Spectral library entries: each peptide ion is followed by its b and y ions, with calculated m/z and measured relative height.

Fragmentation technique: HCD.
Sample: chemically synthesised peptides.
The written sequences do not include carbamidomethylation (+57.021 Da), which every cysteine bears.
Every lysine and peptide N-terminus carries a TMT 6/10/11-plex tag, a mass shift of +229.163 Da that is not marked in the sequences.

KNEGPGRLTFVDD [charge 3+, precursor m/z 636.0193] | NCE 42
134.045 (41%) <y1>
249.072 (57%) <y2>
294.218 (33%) <b1++>
348.140 (9%) <y3>
351.239 (41%) <b2++>
415.760 (80%) <b3++>
444.271 (100%) <b4++>
492.798 (9%) <b5++>
521.308 (50%) <b6++>
587.428 (15%) <b1>
599.359 (15%) <b7++>
706.425 (17%) <b9++>
779.959 (11%) <b10++>
829.493 (4%) <b11++>
830.514 (11%) <b3>
1019.516 (9%) <y9>
1076.537 (30%) <y10>
1205.580 (7%) <y11>
1319.623 (9%) <y12>

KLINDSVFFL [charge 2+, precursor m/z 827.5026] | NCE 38
279.170 (12%) <y2>
521.837 (81%) <b5++>
565.353 (100%) <b6++>
587.428 (6%) <b1>
614.887 (58%) <b7++>
688.421 (24%) <b8++>
700.512 (4%) <b2>
761.955 (2%) <b9++>
813.596 (3%) <b3>
927.639 (2%) <b4>
1042.666 (8%) <b5>
1129.698 (9%) <b6>
1228.767 (6%) <b7>
1375.835 (2%) <b8>

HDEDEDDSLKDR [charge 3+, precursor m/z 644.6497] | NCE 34
175.119 (53%) <y1>
424.264 (100%) <y5++>
481.777 (80%) <y6++>
539.291 (13%) <y7++>
543.215 (7%) <b7++>
603.812 (47%) <y8++>
611.299 (7%) <b3>
725.847 (20%) <y10++>
726.326 (40%) <b4>
783.360 (13%) <y11++>
855.368 (7%) <b5>
879.415 (60%) <b11++>
970.395 (20%) <b6>
1085.422 (20%) <b7>

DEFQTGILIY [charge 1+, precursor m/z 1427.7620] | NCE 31
345.197 (12%) <b1>
474.240 (24%) <b2>
621.308 (27%) <b3>
749.367 (51%) <b4>
850.414 (31%) <b5>
907.436 (92%) <b6>
1020.520 (100%) <b7>
1133.604 (81%) <b8>
1246.688 (29%) <b9>

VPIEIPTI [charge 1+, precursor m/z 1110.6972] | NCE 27
329.239 (32%) <b1>
330.202 (9%) <y3>
426.291 (2%) <b2>
443.286 (2%) <y4>
539.375 (7%) <b3>
668.418 (48%) <b4>
781.502 (100%) <b5>
782.466 (19%) <y7>
878.555 (2%) <b6>
979.603 (3%) <b7>

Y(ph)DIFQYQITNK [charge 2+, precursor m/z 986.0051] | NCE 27
376.276 (52%) <y1>
473.200 (23%) <b1>
490.319 (43%) <y2>
588.227 (100%) <b2>
591.366 (86%) <y3>
701.311 (49%) <b3>
704.450 (39%) <y4>
832.509 (44%) <y5>
848.379 (42%) <b4>
976.438 (58%) <b5>
995.572 (55%) <y6>
1123.631 (29%) <y7>
1139.501 (30%) <b6>
1267.560 (27%) <b7>
1270.699 (30%) <y8>
1380.644 (27%) <b8>
1383.783 (35%) <y9>
1481.692 (5%) <b9>
1498.810 (11%) <y10>
1595.734 (8%) <b10>

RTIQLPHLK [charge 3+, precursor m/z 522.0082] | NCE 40
193.639 (2%) <b1++>
244.163 (7%) <b2++>
300.705 (5%) <b3++>
313.713 (36%) <y3++>
362.239 (17%) <y4++>
364.734 (52%) <b4++>
376.276 (97%) <y1>
421.276 (20%) <b5++>
469.803 (28%) <b6++>
487.319 (4%) <b2>
489.360 (100%) <y2>
538.332 (20%) <b7++>
594.874 (4%) <b8++>
600.403 (12%) <b3>
626.419 (36%) <y3>
723.471 (38%) <y4>
728.462 (36%) <b4>
841.546 (20%) <b5>
1075.657 (3%) <b7>

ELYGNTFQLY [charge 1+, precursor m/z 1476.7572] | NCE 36
182.081 (2%) <y1>
359.213 (100%) <b1>
472.297 (80%) <b2>
635.360 (49%) <b3>
692.382 (35%) <b4>
806.425 (61%) <b5>
907.472 (33%) <b6>
1054.541 (21%) <b7>
1182.599 (17%) <b8>
1295.683 (1%) <b9>

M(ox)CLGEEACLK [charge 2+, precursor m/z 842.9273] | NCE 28
376.276 (100%) <y1>
377.206 (45%) <b1>
489.360 (39%) <y2>
537.236 (21%) <b2>
649.390 (35%) <y3>
650.320 (29%) <b3>
707.342 (12%) <b4>
720.428 (57%) <y4>
836.384 (27%) <b5>
849.470 (54%) <y5>
965.427 (23%) <b6>
978.513 (13%) <y6>
1035.534 (65%) <y7>
1148.618 (20%) <y8>
1196.495 (12%) <b8>

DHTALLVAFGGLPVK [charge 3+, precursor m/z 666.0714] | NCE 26
286.702 (18%) <y3++>
327.674 (2%) <b4++>
343.244 (2%) <y4++>
376.276 (7%) <y1>
384.216 (14%) <b5++>
440.758 (35%) <b6++>
475.344 (2%) <y2>
490.292 (41%) <b7++>
525.811 (60%) <b8++>
572.397 (100%) <y3>
599.345 (12%) <b9++>
627.856 (17%) <b10++>
654.341 (2%) <b4>
656.367 (48%) <b11++>
685.481 (3%) <y4>
712.909 (4%) <b12++>
742.502 (9%) <y5>
767.425 (3%) <b5>
799.524 (13%) <y6>
880.509 (4%) <b6>
946.592 (5%) <y7>
979.577 (4%) <b7>
1017.629 (3%) <y8>
1050.615 (3%) <b8>
1424.810 (1%) <b12>